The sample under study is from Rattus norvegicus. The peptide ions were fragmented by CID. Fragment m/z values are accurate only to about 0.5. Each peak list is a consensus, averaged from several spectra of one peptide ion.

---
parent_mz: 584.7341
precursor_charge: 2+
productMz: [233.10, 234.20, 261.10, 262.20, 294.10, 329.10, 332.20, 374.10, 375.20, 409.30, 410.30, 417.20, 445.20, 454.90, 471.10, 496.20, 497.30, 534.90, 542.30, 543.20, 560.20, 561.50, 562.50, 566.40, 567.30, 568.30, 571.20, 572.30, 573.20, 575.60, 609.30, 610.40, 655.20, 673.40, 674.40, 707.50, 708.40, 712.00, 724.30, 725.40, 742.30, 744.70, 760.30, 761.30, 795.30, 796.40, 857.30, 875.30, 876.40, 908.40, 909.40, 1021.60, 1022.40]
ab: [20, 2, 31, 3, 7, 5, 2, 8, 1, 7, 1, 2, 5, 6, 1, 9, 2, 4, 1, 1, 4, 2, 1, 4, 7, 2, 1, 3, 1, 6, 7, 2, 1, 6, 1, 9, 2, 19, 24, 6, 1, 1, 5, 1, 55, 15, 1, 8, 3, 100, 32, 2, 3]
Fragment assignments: 261.10 is y2 +NK, 560.20 is y5 +DAL, 707.50 is y6 +M[+15.9949], 609.30 is b5, 724.30 is b6 +D, 795.30 is b7 +A, 908.40 is b8 +L, 1022.40 is b9 +N, 610.40 is b5 isotope, 708.40 is y6 isotope, 725.40 is b6 isotope, 796.40 is b7 isotope, 909.40 is b8 isotope
Candidates: {"DGC[+57.0215]EM[+15.9949]DALNK": 0.99}
Molecular formula: C44H73N13O20S2; Monoisotopic mass: 1167.4536 Da; Matched intensity: 64%; Cleavages seen: 6 of 9; Order not fixed by the main ion series: D1-E4